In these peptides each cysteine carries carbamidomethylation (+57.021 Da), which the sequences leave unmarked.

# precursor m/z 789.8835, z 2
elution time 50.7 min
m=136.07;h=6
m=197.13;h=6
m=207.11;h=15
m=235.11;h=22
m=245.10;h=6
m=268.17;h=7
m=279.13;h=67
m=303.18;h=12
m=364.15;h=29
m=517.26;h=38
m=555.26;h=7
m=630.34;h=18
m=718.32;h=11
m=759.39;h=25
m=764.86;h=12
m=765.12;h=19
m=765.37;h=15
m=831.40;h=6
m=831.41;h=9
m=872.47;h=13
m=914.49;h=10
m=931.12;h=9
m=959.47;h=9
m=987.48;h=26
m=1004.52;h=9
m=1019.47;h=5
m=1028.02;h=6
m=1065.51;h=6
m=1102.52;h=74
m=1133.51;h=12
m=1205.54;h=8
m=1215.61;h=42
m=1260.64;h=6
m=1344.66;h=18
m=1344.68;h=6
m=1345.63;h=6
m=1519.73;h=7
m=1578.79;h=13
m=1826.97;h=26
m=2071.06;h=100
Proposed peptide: YAEIDDIELPDGTK
Conf.: firm, 99%
Lower-ranked matches: -
Modified residues: none | Formula: C69H107N15O27 | Mass error: +4.0 ppm | Explained intensity: 41% | Cleavages seen: 7 of 13 | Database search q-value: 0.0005 | Taxon: Drosophila melanogaster | Neutral mass: 1577.752 Da | Residues the ladder does not order: Y1-A2, P10-K14
Assignments: imm Y = 136.07; a2+ = 207.11; b2+ = 235.11; b3+ = 364.15; y5+ = 517.26; y6+ = 630.34; y7+ = 759.39; y8+ = 872.47; y10+ = 1102.52; y11+ = 1215.61; y12+ = 1344.66

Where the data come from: Source organism: Drosophila melanogaster. Affinity purification coupled to mass spectrometry was used to identify proteins associated with four Polycomb Response Element DNA-binding factors (Combgap, Psq, Zeste and Adf1) in Drosophila. Nuclear extracts from S2 cells were immunoprecipitated with polyclonal antibodies against each factor or with non-immune rabbit IgG as a control, each in triplicate. Sample conditions: strain: S2 cells; material: nuclear extract; extract: immunoprecipitation eluate. Proteins were proteolysed with trypsin. Instrument | Orbitrap Fusion Lumos.